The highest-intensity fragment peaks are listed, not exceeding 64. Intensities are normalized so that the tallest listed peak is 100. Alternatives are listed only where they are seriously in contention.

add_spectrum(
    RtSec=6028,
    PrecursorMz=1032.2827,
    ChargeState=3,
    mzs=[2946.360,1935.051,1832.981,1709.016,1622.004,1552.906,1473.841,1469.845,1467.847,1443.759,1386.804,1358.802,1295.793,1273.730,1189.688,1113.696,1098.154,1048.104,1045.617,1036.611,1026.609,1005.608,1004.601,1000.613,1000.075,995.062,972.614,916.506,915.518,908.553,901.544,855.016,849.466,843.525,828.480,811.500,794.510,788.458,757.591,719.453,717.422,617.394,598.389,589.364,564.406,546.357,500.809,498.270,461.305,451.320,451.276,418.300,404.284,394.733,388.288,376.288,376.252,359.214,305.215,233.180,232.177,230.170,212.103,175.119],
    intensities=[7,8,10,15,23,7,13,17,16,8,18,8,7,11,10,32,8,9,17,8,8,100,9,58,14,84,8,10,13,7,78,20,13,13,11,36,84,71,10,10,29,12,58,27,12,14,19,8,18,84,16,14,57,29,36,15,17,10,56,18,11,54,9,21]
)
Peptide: [+304.2071]-VGQQAIVLC[+57.0215]ISPSK[+304.2071]PNPVFK[+304.2071] - confident
Modified residues: a TMTpro tag on the N-terminus, carbamidomethylation on C9, a TMTpro tag on K14 and a TMTpro tag on K20
Molecular formula: C123[13C]21H239N29[15N]6O36S
Explained intensity: 63%
Bond coverage: 17 of 19
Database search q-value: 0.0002
Protein match: Nuclear respiratory factor 1 (NRF1, Q16656)
Protein's organism: Homo sapiens
Observed mass: 3093.826 Da
Residues the ladder does not order: P12-S13, P17-V18
Identified fragments:
212.103	int PN
305.215	cleaved tag
376.288	a1
404.284	b1
451.320	y1
461.305	b2
589.364	b3
598.389	y2
617.394	int PSK[+304.2071]
717.422	b4
719.453	y7 2+
788.458	b5
794.510	y4
811.500	y9 2+
855.016	y10 2+
901.544	b6
908.553	y5
972.614	a7
1000.613	b7
1005.608	y6
1026.609	parent-NH3 3+
1036.611	b14-H2O 2+
1045.617	b14 2+
1113.696	b8
1273.730	b9
1386.804	b10
1473.841	b11
1622.004	y9
1709.016	y10

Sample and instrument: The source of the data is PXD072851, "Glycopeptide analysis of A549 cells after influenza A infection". The sample: organism: Homo sapiens; influenza A virus; strain: A549; material: cells; fraction: F13. The proteins underwent trypsin digestion. Fragmentation = HCD.